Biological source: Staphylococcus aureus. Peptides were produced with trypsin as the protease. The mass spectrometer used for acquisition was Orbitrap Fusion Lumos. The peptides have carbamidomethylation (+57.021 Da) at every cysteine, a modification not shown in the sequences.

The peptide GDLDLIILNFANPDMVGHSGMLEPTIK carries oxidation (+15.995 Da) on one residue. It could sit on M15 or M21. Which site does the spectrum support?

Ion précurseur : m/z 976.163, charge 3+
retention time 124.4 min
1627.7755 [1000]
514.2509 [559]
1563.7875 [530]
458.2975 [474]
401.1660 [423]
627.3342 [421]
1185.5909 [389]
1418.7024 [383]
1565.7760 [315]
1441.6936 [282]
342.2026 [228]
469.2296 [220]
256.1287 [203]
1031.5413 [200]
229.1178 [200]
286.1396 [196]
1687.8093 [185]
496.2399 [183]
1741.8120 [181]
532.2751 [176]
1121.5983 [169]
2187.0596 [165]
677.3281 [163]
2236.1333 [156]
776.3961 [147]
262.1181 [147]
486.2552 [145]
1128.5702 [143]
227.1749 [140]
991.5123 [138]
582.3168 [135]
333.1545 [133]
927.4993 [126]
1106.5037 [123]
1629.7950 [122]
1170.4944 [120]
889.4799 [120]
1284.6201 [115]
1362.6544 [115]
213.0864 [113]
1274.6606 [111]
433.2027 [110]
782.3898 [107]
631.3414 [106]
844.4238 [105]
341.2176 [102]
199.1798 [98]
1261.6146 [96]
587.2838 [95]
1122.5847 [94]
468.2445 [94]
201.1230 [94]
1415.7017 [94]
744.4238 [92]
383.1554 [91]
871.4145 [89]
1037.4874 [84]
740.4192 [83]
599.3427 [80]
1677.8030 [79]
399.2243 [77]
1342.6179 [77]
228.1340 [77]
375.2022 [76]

y9 at 991.5123, y10 at 1128.5702 and y11 at 1185.5909 can be explained by M21 but not by M15. site: M21 | peptide: GDLDLIILNFANPDMVGHSGM(+15.99)LEPTIK.

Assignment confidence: confident
Annotated peaks:
199.1798 int(LI-28)
201.1230 int(DL-28)
213.0864 int(PD)
227.1749 int(LI)
228.1340 int(LN)
229.1178 int(DL)
262.1181 int(NF)
286.1396 b3
333.1545 int(NFA)
341.2176 int(ILN)
342.2026 y6-17(2+)
375.2022 int(LNF)
383.1554 b4-18
401.1660 b4
458.2975 y4
486.2552 a5
496.2399 b5-18
514.2509 b5
599.3427 a6
627.3342 b6
740.4192 b7
871.4145 y16(2+)
991.5123 y9
1037.4874 y19(2+)
1121.5983 y11-64
1128.5702 y10
1185.5909 y11
1415.7017 y13
1563.7875 y15-64
1627.7755 y15
1741.8120 y16
2187.0596 y20
2236.1333 y21-64